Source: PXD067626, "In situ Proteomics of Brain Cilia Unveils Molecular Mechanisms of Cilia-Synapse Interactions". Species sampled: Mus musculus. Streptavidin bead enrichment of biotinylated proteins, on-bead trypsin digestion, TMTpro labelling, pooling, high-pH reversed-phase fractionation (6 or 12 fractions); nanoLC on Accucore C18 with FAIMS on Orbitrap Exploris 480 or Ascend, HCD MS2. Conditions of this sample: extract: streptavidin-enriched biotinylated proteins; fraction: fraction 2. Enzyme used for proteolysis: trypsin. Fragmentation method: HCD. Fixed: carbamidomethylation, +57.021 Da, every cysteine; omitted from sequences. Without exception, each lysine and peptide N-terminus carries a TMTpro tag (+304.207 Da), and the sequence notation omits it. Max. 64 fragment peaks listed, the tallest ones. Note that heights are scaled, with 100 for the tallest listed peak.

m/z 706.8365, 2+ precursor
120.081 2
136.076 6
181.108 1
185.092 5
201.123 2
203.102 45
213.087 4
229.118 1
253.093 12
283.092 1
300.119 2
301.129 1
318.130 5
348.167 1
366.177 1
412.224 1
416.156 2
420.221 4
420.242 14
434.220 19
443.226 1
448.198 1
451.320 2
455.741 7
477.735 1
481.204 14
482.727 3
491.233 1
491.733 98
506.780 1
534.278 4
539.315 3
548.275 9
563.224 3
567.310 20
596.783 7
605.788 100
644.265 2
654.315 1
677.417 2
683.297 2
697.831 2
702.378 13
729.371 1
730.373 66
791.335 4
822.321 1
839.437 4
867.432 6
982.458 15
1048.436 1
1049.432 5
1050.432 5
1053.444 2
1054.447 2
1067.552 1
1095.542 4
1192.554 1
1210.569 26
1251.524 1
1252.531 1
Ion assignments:
* 120.08 = imm F
* 136.08 = imm Y
* 185.09 = y2-H2O
* 201.12 = internal-DL-CO
* 203.10 = y2
* 213.09 = internal-DP
* 229.12 = internal-DL
* 253.09 = internal-HD
* 300.12 = y3-H2O
* 301.13 = internal-YH
* 318.13 = y3
* 366.18 = internal-HDL
* 416.16 = internal-YHD
* 420.24 = b1
* 434.22 = b4++
* 448.20 = internal-FYH
* 481.20 = internal-HDLD
* 482.73 = b5-H2O++
* 491.73 = b5++
* 539.32 = a2
* 548.28 = b6++
* 563.22 = internal-FYHD
* 567.31 = b2
* 596.78 = b7-H2O++
* 605.79 = b7++
* 654.32 = b8++
* 683.30 = y6
* 697.83 = p-H2O++
* 702.38 = a3
* 730.37 = b3
* 839.44 = a4
* 867.43 = b4
* 982.46 = b5
* 1067.55 = a6
* 1095.54 = b6
* 1192.55 = b7-H2O
* 1210.57 = b7
Possible sequences:
#1 DFYHDLDPS | 99%
Mods: only the fixed ones
Molecular formula: C58[13C]7H90N12[15N]2O21
Precursor mass error: +0.3 ppm
Backbone bonds with an ion: 8 of 8
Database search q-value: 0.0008
Taxon: Mus musculus
Precursor neutral mass: 1411.658 Da
Residues the ladder does not order: none